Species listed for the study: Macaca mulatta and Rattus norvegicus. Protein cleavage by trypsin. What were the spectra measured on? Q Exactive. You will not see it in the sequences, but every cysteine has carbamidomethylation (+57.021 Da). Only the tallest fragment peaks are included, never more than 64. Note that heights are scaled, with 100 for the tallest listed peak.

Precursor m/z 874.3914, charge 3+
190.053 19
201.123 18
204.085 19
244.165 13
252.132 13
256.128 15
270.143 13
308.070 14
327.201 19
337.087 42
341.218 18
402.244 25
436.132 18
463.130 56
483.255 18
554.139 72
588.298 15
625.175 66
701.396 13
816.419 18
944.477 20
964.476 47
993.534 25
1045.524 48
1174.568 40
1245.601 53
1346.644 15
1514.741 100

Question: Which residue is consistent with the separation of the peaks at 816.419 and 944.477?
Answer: Delta = 128.058; match: glutamine (Q) (residue mass 128.059).

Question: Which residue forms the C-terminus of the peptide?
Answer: Arginine, symbol R.

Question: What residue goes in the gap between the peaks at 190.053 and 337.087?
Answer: The spacing comes out at 147.034. That corresponds to methionine (M) with oxidation, residue mass 147.035.

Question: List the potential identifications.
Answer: [Acetyl]-M[Oxidation]M[Oxidation]CGAPSAVQPATAETQDIADQVR (confidence 0.99)

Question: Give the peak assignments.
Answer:
1514.741	y14
554.139	b4
625.175	b5
1245.601	y11
1045.524	y9
337.087	b2
1174.568	y10
402.244	y3
944.477	y8
190.053	b1
436.132	M[Oxidation]CGA internal
816.419	y7
483.255	PSAVQ internal
256.128	APS internal
1346.644	y12
308.070	M[Oxidation]C internal
701.396	y6
270.143	PAT internal
252.132	PAT-H2O internal